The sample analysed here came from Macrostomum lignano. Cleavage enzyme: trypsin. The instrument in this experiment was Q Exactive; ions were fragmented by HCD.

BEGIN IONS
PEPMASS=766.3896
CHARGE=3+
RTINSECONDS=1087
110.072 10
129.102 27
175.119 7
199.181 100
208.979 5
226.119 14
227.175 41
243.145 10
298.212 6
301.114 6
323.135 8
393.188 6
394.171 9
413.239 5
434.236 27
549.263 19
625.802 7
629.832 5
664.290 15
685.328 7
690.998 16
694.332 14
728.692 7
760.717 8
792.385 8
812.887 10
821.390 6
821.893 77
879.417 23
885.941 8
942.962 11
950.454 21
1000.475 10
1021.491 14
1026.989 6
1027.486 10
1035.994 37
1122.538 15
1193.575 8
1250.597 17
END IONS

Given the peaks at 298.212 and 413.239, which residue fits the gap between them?
Delta = 115.027; match: aspartate (D) (residue mass 115.027).

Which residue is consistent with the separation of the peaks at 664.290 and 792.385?
Peak-to-peak difference 128.095; matches lysine (K), residue mass 128.095.

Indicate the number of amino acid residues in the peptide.
It contains 23 residues.

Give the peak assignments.
175.119	y1
434.236	y4
549.263	y5
664.290	y6
792.385	y7
879.417	y8
950.454	y9
1021.491	y10
1122.538	y11
1193.575	y12
1250.597	y13
625.802	y13 2+
694.332	y14 2+
821.893	y17 2+
885.941	y18 2+
942.962	y19 2+
1000.475	y20 2+
1035.994	y21 2+
690.998	y21 3+
728.692	y22 3+
227.175	b2
298.212	b3
413.239	b4
685.328	y14-H2O 2+
812.887	y17-H2O 2+
1026.989	y21-H2O 2+
1027.486	y21-NH3 2+
629.832	b13-H2O 2+
199.181	a2
760.717	prec-NH3 3+
243.145	internal NK
301.114	internal ADN
393.188	internal PSAH
110.072	immonium H

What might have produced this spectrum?
LIADNKPSAHGATAASKDDATSR
Probability: 99%